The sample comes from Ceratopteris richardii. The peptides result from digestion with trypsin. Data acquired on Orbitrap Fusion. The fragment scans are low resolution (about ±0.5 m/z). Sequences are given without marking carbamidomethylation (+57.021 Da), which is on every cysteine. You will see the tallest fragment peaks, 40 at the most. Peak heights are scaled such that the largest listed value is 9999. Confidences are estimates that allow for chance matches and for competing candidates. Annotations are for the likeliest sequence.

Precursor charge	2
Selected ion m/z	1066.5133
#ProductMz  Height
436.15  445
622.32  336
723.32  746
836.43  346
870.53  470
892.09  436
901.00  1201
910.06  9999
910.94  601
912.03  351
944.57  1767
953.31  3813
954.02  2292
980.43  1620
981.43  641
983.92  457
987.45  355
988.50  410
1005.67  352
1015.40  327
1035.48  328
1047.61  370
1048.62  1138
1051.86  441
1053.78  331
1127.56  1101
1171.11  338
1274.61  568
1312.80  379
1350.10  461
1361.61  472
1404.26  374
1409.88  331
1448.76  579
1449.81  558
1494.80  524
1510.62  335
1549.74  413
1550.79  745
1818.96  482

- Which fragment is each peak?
  436.15 (y4); 622.32 (y5); 723.32 (y6); 836.43 (y7); 980.43 (y9); 1127.56 (y10); 1274.61 (y11); 1361.61 (y12); 1448.76 (y13); 1549.74 (y14); 1818.96 (y17); 910.06 (y17 2+); 953.31 (y18 2+); 1005.67 (b10); 1409.88 (b14); 1510.62 (b15); 901.00 (y17-H2O 2+); 944.57 (y18-H2O 2+); 987.45 (b10-H2O); 988.50 (b10-NH3); 981.43 (y9 13C); 1449.81 (y13 13C)

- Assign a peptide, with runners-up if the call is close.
  LLSPGDTSSFFGSLTWSDSK
Match confidence: 99%
Other possibilities: nothing close